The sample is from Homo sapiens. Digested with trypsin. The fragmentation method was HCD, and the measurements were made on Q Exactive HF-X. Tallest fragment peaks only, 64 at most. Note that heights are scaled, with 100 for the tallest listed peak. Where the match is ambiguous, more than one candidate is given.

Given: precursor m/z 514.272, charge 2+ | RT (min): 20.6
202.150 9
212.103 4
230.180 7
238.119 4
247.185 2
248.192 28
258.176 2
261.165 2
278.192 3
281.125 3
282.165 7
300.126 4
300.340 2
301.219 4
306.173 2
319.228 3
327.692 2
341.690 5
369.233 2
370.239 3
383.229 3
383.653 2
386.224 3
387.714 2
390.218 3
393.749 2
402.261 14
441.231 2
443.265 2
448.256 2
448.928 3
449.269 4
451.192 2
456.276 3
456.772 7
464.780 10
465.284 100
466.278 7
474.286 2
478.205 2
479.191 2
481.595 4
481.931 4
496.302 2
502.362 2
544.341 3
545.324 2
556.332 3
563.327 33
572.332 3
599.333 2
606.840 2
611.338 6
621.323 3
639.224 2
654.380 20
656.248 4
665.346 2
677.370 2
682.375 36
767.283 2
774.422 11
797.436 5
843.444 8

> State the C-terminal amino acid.
Lysine [K].

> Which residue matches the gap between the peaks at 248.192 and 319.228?
That is a gap of 71.036, so it matches alanine (A) (residue mass 71.037).

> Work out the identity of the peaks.
230.180 [y2-H2O], 248.192 [y2], 301.219 [y3-H2O], 306.173 [b6-H3PO4(2+)], 319.228 [y3], 341.690 [b7-H3PO4(2+)], 386.224 [b4-H3PO4], 390.218 [b8-H3PO4(2+)], 393.749 [y7-NH3(2+)], 402.261 [y7(2+)], 465.284 [p-H3PO4(2+)], 544.341 [y5], 556.332 [internal PR[Label:13C(6)]PQA], 611.338 [b6-H3PO4], 682.375 [b7-H3PO4]

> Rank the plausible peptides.
1) GS[Phospho]PR[Label:13C(6)]PQAPK[Label:2H(4)] (confidence 0.99)